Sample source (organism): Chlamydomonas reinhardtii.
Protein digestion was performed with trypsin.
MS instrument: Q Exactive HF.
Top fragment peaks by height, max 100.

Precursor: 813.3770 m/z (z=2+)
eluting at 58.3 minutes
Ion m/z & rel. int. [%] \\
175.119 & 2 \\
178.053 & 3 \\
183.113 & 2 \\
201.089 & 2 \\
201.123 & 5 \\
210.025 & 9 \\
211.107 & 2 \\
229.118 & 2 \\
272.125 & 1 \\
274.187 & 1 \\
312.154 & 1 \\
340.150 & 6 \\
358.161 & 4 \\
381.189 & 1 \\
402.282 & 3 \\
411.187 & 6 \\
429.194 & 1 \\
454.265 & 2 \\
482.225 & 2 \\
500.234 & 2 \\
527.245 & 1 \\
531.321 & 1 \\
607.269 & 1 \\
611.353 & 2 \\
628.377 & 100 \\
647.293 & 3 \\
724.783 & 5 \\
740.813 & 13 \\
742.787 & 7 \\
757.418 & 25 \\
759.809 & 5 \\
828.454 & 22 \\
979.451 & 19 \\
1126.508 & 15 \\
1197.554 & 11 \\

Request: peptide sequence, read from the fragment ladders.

The precursor at m/z 813.3770 with charge 2+ has a neutral mass of 1624.739 Da.

From a start of water plus a proton (19.018), the y ions read from the C-terminal end:
y1 175.119: +156.101 = R
y2 274.187: +99.068 = V
y3 402.282: +128.095 = K
y4 531.321: +129.039 = E
y5 628.377: +97.056 = P
y6 757.418: +129.041 = E
y7 828.454: +71.036 = A
y8 979.451: +150.997 = C(+47.98)
y9 1126.508: +147.057 = F
y10 1197.554: +71.046 = A
The gap from the last y ion to the whole peptide (MH+) is 428.19, which corresponds to a gap (residues unknown)

b-ion series, N-terminus onward, starting at 1.007 (a proton):
b2 229.118: +228.111 = possibly D + L/I, or E + V, or M + P (order not shown)
b3 358.161: +129.043 = E
b4 429.194: +71.033 = A
b5 500.234: +71.040 = A

Result: {228.111}EAAFC[+47.9847]AEPEKVR, incomplete where a mass is shown.

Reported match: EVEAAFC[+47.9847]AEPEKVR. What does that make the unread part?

EV weighs 228.111, for the gap of 228.111.
Calculated mass 1624.740 Da; observed 1624.739 Da.

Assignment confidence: good
Peaks accounted for: 175.119 -> y1, 201.089 -> int EA, 201.123 -> a2, 211.107 -> b2-H2O, 229.118 -> b2, 272.125 -> int EAA, 274.187 -> y2, 340.150 -> b3-H2O, 358.161 -> b3, 402.282 -> y3, 411.187 -> b4-H2O, 429.194 -> b4, 454.265 -> int PEKV, 482.225 -> b5-H2O, 500.234 -> b5, 531.321 -> y4, 611.353 -> y5-NH3, 628.377 -> y5, 757.418 -> y6, 828.454 -> y7, 979.451 -> y8, 1126.508 -> y9, 1197.554 -> y10